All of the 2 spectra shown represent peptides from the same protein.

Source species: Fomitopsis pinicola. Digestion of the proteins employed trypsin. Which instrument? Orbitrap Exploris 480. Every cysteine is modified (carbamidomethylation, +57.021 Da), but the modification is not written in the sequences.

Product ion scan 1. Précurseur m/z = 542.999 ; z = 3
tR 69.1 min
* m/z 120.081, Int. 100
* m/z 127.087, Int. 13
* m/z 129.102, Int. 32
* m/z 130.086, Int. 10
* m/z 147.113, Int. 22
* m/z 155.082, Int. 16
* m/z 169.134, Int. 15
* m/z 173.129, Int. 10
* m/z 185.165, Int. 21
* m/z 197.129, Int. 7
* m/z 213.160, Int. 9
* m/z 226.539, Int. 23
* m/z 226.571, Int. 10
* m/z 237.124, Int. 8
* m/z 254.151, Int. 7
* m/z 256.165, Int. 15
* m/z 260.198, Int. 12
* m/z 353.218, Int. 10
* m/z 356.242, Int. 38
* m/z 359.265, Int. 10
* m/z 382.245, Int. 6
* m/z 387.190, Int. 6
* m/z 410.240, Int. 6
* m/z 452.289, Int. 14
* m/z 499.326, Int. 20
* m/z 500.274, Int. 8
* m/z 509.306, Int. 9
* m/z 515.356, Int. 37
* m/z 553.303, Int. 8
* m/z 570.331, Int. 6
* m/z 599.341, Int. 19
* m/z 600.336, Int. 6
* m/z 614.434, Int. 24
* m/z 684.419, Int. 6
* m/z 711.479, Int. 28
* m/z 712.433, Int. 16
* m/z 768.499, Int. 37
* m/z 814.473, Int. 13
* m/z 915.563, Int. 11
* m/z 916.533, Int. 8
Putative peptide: IVKEEIFGPVGVVIK
Confidence: almost certain
Not ruled out: n/a
Annotation:
147.113 y1
260.198 y2
359.265 y3
515.356 y5
711.479 y7
356.242 y7^2
768.499 y8
915.563 y9
213.160 b2
599.341 b5
712.433 b6
129.102 y1-H2O
130.086 y1-NH3
452.289 b4-H2O
185.165 a2
127.087 GP-CO internal
155.082 GP internal
169.134 PV-CO internal
197.129 PV internal
254.151 GPV internal
256.165 VGV internal
353.218 PVGV internal
387.190 KEE internal
500.274 KEEI internal
120.081 Imm-F

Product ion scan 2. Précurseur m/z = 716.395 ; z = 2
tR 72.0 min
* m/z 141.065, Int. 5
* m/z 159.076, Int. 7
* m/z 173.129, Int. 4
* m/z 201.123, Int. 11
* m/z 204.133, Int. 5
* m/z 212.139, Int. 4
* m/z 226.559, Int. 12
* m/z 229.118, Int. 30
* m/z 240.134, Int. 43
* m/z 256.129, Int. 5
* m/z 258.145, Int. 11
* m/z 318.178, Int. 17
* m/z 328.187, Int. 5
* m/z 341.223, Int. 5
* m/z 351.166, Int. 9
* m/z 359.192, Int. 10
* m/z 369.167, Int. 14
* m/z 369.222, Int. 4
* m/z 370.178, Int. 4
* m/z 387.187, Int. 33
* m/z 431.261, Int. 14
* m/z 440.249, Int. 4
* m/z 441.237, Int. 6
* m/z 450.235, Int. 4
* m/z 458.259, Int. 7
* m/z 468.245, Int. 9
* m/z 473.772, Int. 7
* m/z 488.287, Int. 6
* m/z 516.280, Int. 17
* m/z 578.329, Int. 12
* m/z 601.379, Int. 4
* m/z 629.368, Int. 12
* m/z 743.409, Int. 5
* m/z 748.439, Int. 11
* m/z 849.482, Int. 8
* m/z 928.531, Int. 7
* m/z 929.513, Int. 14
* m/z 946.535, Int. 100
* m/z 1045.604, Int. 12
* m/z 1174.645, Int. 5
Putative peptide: GTVEVPTGLFINGK
Confidence: almost certain
Not ruled out: n/a
Annotation:
204.133 y2
318.178 y3
431.261 y4
578.329 y5
748.439 y7
849.482 y8
946.535 y9
473.772 y9^2
1045.604 y10
1174.645 y11
159.076 b2
258.145 b3
387.187 b4
928.531 y9-H2O
929.513 y9-NH3
141.065 b2-H2O
240.134 b3-H2O
468.245 b5-H2O
359.192 a4
173.129 TV-CO internal
201.123 TV internal
229.118 VE internal
256.129 PTG internal
328.187 VEV internal
488.287 LFIN internal
516.280 PTGLF internal
629.368 PTGLFI internal

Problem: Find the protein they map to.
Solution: Aldehyde dehydrogenase domain-containing protein (FOMPIDRAFT_1131909, S8DX43, Fomitopsis schrenkii).

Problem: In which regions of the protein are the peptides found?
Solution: GTVEVPTGLFINGK (15-28), IVKEEIFGPVGVVIK (394-408).

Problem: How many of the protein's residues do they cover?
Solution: 29 of 498 residues; coverage 6%.